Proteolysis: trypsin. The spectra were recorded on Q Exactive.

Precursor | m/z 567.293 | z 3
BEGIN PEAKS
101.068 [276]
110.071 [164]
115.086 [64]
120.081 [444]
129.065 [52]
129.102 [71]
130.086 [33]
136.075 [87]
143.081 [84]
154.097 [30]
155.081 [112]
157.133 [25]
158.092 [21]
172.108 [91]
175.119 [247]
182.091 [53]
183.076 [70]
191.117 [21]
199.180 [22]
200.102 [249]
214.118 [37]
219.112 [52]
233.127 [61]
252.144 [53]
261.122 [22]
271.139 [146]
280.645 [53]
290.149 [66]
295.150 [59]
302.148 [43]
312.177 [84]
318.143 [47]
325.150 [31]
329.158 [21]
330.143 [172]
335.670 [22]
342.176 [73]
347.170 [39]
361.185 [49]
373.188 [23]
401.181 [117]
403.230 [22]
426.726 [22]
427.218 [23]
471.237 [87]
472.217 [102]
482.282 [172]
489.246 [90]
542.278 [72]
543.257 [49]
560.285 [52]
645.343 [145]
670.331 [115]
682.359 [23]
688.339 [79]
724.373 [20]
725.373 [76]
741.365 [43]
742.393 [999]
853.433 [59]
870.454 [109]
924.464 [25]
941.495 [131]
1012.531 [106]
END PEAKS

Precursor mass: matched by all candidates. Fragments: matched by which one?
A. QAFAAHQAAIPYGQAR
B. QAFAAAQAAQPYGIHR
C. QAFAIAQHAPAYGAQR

B, that is, QAFAAAQAAQPYGIHR. Per candidate, the matched b and y ions number 4 for A, 13 for B and 3 for C.

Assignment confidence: high
Annotation: 110.071 is Imm-H | 115.086 is AA-CO internal | 120.081 is Imm-F | 136.075 is Imm-Y | 143.081 is AA internal | 158.092 is y1-NH3 | 172.108 is a2 | 175.119 is y1 | 182.091 is b2-H2O | 183.076 is b2-NH3 | 191.117 is AF-CO internal | 200.102 is b2 | 214.118 is AAA internal | 219.112 is AF internal | 233.127 is PY-CO internal | 261.122 is PY internal | 271.139 is AAQ internal | 290.149 is AFA internal | 295.150 is y2-NH3 | 312.177 is y2 | 318.143 is PYG internal | 329.158 is b3-H2O | 330.143 is b3-NH3 | 342.176 is AAAQ internal | 347.170 is b3 | 361.185 is AFAA internal | 401.181 is b4-NH3 | 427.218 is y7-NH3++ | 471.237 is b5-H2O | 472.217 is b5-NH3 | 482.282 is y4 | 489.246 is b5 | 543.257 is b6-NH3 | 560.285 is b6 | 645.343 is y5 | 670.331 is b7-H2O | 688.339 is b7 | 725.373 is y6-NH3 | 741.365 is b8-H2O | 742.393 is y6 | 853.433 is y7-NH3 | 870.454 is y7 | 924.464 is y8-NH3 | 941.495 is y8 | 1012.531 is y9